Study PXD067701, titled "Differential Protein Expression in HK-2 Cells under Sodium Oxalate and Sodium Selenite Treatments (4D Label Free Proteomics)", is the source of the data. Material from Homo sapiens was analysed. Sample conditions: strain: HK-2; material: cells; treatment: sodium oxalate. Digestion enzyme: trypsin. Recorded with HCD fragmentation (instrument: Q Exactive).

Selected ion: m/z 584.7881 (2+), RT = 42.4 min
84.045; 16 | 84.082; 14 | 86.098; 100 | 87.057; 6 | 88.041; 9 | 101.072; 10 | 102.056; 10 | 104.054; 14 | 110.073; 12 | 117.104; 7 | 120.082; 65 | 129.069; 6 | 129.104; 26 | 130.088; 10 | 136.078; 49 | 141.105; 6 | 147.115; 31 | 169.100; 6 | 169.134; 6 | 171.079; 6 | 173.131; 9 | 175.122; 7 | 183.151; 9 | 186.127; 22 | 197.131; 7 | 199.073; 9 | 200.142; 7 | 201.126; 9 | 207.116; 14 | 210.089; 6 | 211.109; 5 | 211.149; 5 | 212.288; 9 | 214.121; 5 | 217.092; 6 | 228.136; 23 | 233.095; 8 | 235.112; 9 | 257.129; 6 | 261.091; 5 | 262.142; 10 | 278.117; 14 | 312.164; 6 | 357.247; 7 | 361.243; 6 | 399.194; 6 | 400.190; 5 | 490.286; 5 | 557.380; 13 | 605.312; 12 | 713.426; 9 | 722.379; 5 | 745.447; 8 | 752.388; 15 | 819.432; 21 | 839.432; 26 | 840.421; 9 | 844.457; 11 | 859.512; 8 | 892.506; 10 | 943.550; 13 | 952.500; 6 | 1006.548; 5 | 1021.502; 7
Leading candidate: FSDPFVEAEK (85%)
Calculated mass: 1167.5448 Da; Mass error: +14.4 ppm; Cleavages seen: 5 of 9; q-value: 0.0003; Organism: Homo sapiens; Neutral mass: 1167.562 Da; Order taken from the database: F5-E9
Annotated peaks: 84.045 is E-H2O immonium | 84.082 is K-NH3 immonium | 88.041 is D immonium | 102.056 is E immonium | 120.082 is F immonium | 129.104 is y(1)-H2O | 130.088 is y(1)-NH3 | 147.115 is y(1) | 207.116 is a(2) | 235.112 is b(2) | 722.379 is y(6) | 819.432 is y(7) | 1021.502 is y(9)